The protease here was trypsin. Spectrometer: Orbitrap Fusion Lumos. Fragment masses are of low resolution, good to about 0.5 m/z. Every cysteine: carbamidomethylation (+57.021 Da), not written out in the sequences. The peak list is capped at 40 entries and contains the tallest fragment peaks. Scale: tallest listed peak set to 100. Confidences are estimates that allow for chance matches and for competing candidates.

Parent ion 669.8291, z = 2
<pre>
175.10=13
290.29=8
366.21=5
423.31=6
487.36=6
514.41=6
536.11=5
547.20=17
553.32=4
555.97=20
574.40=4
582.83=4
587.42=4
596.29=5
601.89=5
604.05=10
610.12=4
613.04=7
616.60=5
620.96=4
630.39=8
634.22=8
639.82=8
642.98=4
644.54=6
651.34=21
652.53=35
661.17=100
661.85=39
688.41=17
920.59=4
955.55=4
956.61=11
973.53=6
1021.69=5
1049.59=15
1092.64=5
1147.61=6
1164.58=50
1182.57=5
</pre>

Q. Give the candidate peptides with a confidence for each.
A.
  NNHGIDLREDR 99%

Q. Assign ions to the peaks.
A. y1 = 175.10 | y2 = 290.29 | b3 = 366.21 | b4 = 423.31 | y8 2+ = 487.36 | y9 2+ = 555.97 | b10 2+ = 582.83 | y10-H2O 2+ = 604.05 | y10 2+ = 613.04 | b6-NH3 = 634.22 | b6 = 651.34 | parent-H2O 2+ = 661.17 | y5 = 688.41 | b8 = 920.59 | y8-H2O = 955.55 | y8-NH3 = 956.61 | y8 = 973.53 | b9 = 1049.59 | y9-H2O = 1092.64 | b10-NH3 = 1147.61 | b10 = 1164.58

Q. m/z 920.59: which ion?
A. Ion: b8. m/z: 920.59. Corresponds to the first 8 residues (NNHGIDLR), charge 1+.

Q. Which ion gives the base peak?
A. The peak at m/z 661.17 is assigned to parent-H2O 2+, which represents the whole peptide after loss of water.

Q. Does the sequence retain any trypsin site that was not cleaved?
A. 1 missed: after R8.

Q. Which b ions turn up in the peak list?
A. b3, b4, b6, b8, b9 and b10.